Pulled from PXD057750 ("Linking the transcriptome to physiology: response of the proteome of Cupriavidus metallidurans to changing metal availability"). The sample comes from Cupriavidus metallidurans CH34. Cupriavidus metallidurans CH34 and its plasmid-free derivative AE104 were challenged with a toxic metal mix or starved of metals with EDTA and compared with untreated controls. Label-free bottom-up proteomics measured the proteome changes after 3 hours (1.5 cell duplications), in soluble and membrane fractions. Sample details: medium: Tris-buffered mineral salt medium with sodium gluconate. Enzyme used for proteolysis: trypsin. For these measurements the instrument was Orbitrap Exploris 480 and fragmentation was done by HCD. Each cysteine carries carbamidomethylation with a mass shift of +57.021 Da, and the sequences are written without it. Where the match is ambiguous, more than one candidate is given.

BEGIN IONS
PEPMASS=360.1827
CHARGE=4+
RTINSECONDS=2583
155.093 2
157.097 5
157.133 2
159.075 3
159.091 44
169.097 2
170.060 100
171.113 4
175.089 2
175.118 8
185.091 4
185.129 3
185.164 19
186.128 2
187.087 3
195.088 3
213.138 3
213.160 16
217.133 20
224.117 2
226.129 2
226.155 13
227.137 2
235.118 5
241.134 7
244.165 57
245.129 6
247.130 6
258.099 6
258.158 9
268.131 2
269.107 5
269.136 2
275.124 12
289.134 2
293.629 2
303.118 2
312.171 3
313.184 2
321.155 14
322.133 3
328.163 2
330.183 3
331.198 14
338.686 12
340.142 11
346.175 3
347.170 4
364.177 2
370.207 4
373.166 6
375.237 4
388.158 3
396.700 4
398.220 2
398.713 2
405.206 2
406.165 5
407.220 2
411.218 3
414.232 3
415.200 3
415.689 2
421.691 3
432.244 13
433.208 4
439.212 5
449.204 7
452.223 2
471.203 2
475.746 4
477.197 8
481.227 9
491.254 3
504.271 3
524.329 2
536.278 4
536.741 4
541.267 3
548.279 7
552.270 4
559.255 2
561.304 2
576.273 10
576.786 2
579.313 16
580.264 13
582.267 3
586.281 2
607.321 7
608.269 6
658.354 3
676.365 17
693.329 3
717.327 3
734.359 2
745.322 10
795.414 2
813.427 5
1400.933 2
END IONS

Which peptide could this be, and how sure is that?
WVAMHHPFTSPK
ID confidence: high
Could also be: n/a

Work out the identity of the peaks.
{"244.165": "y2", "331.198": "y3", "432.244": "y4", "579.313": "y5", "676.365": "y6", "338.686": "y6²⁺", "813.427": "y7", "407.220": "y7²⁺", "475.746": "y8²⁺", "541.267": "y9²⁺", "576.786": "y10²⁺", "226.155": "y2-H2O", "227.137": "y2-NH3", "313.184": "y3-H2O", "157.097": "y3-H2O²⁺", "414.232": "y4-H2O", "561.304": "y5-H2O", "658.354": "y6-H2O", "795.414": "y7-H2O", "258.158": "a2", "328.163": "internal-PFT-H2O", "340.142": "internal-AMH", "346.175": "internal-PFT", "406.165": "internal-MHH", "433.208": "internal-PFTS", "439.212": "internal-VAMH", "159.091": "immonium W"}

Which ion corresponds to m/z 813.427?
m/z 813.427 is assigned as y7, that is, the last 7 residues (HPFTSPK), charge 1+.

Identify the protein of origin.
Aspartate--tRNA(Asp/Asn) ligase (aspS, Q1LRG2), residues 454 to 465.

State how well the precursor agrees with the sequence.
Error -0.4 ppm vs. calculated m/z 360.1829.